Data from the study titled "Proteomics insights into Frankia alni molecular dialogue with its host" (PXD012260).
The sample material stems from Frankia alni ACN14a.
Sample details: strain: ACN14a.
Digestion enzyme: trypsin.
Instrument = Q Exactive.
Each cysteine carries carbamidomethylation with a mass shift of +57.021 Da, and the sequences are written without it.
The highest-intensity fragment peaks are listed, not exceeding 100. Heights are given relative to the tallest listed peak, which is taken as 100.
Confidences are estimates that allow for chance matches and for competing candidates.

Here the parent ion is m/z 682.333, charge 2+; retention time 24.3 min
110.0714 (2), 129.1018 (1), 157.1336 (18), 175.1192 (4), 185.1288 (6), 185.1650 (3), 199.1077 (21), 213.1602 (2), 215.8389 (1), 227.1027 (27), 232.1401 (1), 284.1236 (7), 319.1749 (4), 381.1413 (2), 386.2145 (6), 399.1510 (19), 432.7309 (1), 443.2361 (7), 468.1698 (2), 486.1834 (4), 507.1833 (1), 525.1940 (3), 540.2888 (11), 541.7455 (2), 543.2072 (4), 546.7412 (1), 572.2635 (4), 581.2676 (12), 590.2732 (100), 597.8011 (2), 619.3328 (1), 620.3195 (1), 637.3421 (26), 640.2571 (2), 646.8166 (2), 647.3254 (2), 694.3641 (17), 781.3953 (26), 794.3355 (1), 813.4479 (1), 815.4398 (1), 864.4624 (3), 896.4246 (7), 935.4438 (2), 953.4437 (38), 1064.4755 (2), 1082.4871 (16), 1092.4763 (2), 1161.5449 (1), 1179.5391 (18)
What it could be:
- ALPEGDSGPPGPGGR, probability 99%
PTMs: none; Explained intensity: 91%; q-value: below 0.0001; From protein: Transcription-repair-coupling factor (mfd, Q0RCG4); Neutral mass: 1362.651 Da
Fragment assignments: y13²⁺ 590.2732, y11 953.4437, internal PE 227.1027, y9 781.3953, y7 637.3421, internal PE-CO 199.1077, internal PEGD 399.1510, a2 157.1336, y13 1179.5391, y8 694.3641, y12 1082.4871, y13-H2O²⁺ 581.2676, y6 540.2888, y10 896.4246, y5 443.2361, internal PEG 284.1236, b2 185.1288, y4 386.2145, y7²⁺ 319.1749, internal PEGDSG 543.2072, internal PEGDS 486.1834, y1 175.1192, y12-H2O 1064.4755, y12²⁺ 541.7455, y14²⁺ 646.8166, y2 232.1401, y7-NH3 620.3195